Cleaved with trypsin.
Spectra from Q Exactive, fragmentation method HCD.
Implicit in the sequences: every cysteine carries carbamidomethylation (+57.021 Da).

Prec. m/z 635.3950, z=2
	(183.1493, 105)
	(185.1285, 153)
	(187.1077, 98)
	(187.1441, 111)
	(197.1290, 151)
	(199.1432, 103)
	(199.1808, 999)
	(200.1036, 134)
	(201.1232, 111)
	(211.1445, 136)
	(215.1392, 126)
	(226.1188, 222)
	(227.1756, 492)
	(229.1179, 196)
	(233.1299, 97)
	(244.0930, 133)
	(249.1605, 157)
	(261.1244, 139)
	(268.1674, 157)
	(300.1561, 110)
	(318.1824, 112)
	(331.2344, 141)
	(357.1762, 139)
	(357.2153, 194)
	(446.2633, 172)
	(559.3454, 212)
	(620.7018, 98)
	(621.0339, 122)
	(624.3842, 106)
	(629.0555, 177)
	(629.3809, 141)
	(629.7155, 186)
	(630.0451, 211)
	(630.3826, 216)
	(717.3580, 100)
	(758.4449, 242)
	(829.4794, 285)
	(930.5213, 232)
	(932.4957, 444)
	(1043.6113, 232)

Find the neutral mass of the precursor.
1268.775 Da. Working: subtract the proton mass 1.00728 from the m/z, then multiply by 2.

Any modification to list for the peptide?
No reportable modification.

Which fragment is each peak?
y3 +ALK 331.2344, y4 +D 446.2633, y5 +L 559.3454, y7 +AQ 758.4449, y8 +A 829.4794, y9 +T 930.5213, y10 +L 1043.6113, b2 +LI 227.1756, a2 199.1808, int LDA 300.1561, int QLD 357.1762, int LTAA 357.2153

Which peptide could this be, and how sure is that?
#1 LILTAAQLDALK (confidence 99%)

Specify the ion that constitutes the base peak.
The ion a2 gives the peak at m/z 199.1808; it corresponds to the first 2 residues (LI), charge 1+, minus CO.